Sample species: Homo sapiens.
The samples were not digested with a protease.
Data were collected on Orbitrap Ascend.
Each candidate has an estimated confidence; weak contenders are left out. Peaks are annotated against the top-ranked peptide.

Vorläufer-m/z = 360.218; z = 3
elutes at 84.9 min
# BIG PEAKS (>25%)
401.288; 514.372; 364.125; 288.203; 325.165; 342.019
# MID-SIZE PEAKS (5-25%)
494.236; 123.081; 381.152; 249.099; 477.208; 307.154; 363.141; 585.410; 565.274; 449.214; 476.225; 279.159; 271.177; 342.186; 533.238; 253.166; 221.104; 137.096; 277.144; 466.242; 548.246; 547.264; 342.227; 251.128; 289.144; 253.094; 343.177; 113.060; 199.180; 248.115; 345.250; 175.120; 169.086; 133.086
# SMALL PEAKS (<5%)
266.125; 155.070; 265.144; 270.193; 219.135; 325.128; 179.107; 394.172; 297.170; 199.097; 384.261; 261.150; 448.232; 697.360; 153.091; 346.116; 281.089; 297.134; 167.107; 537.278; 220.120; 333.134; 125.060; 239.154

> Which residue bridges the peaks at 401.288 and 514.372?
For a gap of 113.084, the match is leucine or isoleucine (L/I), with residue mass 113.084.

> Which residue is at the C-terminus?
Leucine or isoleucine, symbol L/I.

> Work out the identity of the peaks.
| m/z | ion |
|---|---|
| 248.115 | b2-H2O+ |
| 249.099 | b2-NH3+ |
| 253.094 | int(HD) |
| 266.125 | b2+ |
| 270.193 | y2-H2O+ |
| 271.177 | y2-NH3+ |
| 288.203 | y2+ |
| 363.141 | b3-H2O+ |
| 364.125 | b3-NH3+ |
| 381.152 | b3+ |
| 384.261 | y3-NH3+ |
| 401.288 | y3+ |
| 466.242 | a4+ |
| 476.225 | b4-H2O+ |
| 477.208 | b4-NH3+ |
| 494.236 | b4+ |
| 514.372 | y4+ |
| 537.278 | a5+ |
| 547.264 | b5-H2O+ |
| 548.246 | b5-NH3+ |
| 565.274 | b5+ |
| 585.410 | y5+ |

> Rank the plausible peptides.
QHDLALLRL - confident

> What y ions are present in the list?
y2, y3, y4 and y5.